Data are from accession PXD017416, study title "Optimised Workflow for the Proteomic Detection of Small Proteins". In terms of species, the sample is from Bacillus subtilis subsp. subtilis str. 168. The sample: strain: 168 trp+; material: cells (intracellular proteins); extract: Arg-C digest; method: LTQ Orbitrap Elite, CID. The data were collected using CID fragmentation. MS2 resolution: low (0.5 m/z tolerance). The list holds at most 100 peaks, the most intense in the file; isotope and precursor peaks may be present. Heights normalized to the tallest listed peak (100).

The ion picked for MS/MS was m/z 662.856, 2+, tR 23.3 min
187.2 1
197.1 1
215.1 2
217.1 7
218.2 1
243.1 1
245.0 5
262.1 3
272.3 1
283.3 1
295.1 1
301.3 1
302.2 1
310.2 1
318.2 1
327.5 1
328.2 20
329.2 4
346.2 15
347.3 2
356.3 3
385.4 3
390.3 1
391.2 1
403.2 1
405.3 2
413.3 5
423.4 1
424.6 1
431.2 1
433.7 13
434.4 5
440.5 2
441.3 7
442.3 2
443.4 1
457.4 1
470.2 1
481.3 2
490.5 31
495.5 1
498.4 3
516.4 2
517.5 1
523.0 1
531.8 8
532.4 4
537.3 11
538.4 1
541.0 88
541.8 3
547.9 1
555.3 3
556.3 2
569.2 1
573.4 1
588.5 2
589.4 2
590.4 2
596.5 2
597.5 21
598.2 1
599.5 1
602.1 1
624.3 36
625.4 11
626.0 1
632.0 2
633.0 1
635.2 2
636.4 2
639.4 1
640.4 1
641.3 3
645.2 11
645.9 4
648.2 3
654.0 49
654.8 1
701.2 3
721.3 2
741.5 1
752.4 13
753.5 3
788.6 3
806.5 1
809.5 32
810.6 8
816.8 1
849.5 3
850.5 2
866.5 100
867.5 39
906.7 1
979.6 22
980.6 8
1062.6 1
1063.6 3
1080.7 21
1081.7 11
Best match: MLTIGGKSFQSR (confidence 0.99)
Elemental formula: C57H97N17O17S | Calculated monoisotopic mass: 1323.6969 Da | Matched intensity: 81% | Bond coverage: 9 of 11 | Taxon: Bacillus subtilis | Neutral mass: 1323.697 Da | Stretches of unproven order: F9-Q10, S11-R12
Ion assignments: 866.5 = y8; 541.0 = y10(2+); 654.0 = prec-H2O(2+); 867.5 = y8 13C; 624.3 = y5; 809.5 = y7; 490.5 = y9(2+); 979.6 = y9; 597.5 = y11(2+); 1080.7 = y10; 328.2 = b3-H2O; 346.2 = b3; 433.7 = y8(2+); 752.4 = y6; 1081.7 = y10 13C; 537.3 = y4; 625.4 = y5 13C; 980.6 = y9 13C; 810.6 = y7 13C; 441.3 = b4-H2O; 217.1 = a2; 498.4 = b5-H2O; 849.5 = y8-NH3; 555.3 = b6-H2O; 788.6 = b8; 1063.6 = b10; 262.1 = y2; 753.5 = y6 13C; 516.4 = b5; 405.3 = y7(2+); 850.5 = y8-NH3 13C; 538.4 = y4 13C; 517.5 = b5 13C